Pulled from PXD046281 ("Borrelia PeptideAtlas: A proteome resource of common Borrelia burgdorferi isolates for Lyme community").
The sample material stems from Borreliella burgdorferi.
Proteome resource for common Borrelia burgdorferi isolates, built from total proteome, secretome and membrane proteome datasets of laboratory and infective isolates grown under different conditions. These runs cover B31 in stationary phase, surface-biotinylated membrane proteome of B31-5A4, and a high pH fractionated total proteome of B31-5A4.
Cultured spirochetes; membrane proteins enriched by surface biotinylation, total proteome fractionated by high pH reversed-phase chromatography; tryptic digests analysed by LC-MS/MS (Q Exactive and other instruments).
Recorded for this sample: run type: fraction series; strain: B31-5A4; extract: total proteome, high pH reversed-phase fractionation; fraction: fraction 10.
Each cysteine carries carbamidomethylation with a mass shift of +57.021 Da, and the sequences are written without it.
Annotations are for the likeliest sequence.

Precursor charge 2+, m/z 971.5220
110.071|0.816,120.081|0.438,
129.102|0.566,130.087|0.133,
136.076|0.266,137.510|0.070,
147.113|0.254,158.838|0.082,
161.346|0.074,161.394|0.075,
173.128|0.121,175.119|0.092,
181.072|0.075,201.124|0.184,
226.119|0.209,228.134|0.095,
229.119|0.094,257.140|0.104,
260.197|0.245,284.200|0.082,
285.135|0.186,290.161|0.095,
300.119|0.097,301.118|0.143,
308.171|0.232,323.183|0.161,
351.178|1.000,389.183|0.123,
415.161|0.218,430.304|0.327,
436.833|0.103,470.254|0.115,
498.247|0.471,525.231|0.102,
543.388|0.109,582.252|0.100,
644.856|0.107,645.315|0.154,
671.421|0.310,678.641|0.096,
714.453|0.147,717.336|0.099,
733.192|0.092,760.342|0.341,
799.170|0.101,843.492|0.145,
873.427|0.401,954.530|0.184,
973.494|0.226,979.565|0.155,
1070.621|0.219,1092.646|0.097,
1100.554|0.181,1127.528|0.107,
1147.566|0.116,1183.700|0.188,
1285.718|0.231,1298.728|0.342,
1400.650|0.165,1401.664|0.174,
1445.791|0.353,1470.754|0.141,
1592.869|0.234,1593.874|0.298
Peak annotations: {"y1": 147.113, "y2": 260.197, "y4": 430.304, "y5": 543.388, "y7": 714.453, "y8": 843.492, "y10": 1070.621, "y11": 1183.700, "y12": 1298.728, "y13": 1445.791, "y14": 1592.869, "y1-H2O": 129.102, "y1-NH3": 130.087, "y9-NH3": 954.530, "int(IGL)": 284.200, "int(EGN)": 301.118, "int(LVQE)": 470.254, "Imm-H": 110.071, "Imm-F": 120.081, "y14 iso1": 1593.874}
Suggested sequence: (ac)-GLHFFDLVQEGNIGLIK [firm, 99%]
Formula: C91H140N22O25 | Monoisotopic mass: 1941.0360 Da | Error: -3.4 ppm | Backbone bonds with an ion: 11 of 16 | Order not shown by the fragments: G1-H3, V8-Q9, G11-N12, G14-L15